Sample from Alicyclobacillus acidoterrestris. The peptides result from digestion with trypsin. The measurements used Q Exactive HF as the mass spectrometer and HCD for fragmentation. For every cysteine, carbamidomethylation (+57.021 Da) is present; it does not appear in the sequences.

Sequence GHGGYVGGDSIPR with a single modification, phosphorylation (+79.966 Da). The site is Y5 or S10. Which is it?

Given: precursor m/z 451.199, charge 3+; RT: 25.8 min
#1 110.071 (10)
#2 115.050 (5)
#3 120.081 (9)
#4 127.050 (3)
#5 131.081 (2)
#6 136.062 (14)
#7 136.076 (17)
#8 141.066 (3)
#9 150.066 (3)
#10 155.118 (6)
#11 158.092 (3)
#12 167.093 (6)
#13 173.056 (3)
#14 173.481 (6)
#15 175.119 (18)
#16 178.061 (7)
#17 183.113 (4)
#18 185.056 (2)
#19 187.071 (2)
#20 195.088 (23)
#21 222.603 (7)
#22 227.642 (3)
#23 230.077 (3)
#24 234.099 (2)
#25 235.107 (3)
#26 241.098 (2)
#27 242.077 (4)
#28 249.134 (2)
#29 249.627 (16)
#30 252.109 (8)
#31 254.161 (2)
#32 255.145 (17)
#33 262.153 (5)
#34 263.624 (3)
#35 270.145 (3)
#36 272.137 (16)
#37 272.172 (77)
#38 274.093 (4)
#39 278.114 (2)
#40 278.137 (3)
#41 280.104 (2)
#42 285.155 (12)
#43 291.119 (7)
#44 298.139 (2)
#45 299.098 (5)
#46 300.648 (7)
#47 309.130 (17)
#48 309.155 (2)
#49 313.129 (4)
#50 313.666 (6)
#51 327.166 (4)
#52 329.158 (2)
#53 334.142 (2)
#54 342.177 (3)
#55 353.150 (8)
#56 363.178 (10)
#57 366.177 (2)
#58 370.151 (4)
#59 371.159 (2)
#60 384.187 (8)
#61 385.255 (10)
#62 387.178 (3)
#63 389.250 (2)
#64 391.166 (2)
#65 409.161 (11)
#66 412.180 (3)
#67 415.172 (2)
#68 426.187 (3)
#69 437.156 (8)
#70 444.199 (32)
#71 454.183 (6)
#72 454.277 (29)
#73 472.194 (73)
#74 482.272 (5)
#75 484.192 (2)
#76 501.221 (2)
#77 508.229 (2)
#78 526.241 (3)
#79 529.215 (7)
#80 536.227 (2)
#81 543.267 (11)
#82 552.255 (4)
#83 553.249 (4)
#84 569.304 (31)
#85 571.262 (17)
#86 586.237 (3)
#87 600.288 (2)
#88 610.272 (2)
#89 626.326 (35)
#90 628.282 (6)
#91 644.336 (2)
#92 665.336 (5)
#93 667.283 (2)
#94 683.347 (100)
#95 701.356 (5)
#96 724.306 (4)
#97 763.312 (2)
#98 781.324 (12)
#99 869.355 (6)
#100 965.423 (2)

What is seen for b5 at 472.194, b6 at 571.262 and y7 at 781.324 fits S10 and does not fit Y5. The peptide is GHGGYVGGDS(+79.97)IPR, with the modification on S10.

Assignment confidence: almost certain
Fragment assignments: 683.347: y7-H3PO4; 272.172: y2; 472.194: b5; 626.326: y6-H3PO4; 444.199: a5; 569.304: y5-H3PO4; 454.277: y4-H3PO4; 195.088: b2; 175.119: y1; 309.130: b4; 571.262: b6; 136.076: immonium Y; 255.145: y2-NH3; 285.155: y5-H3PO4++; 781.324: y7; 543.267: a6; 385.255: y3; 110.071: immonium H; 252.109: b3; 291.119: b4-H2O; 454.183: b5-H2O; 313.666: y6-H3PO4++; 628.282: b7; 869.355: b10-H3PO4; 167.093: a2; 115.050: internal GG; 553.249: b6-H2O; 724.306: y6; 552.255: y4; 230.077: internal GGD; 158.092: y1-NH3; 342.177: y7-H3PO4++; 173.056: internal GD; 227.642: y4-H3PO4++; 415.172: internal HGGY; 334.142: y5++; 600.288: a7; 763.312: y7-H2O; 278.114: internal GGY; 234.099: b3-H2O; 610.272: b7-H2O; 391.166: y7++; 667.283: y5; 254.161: y2-H2O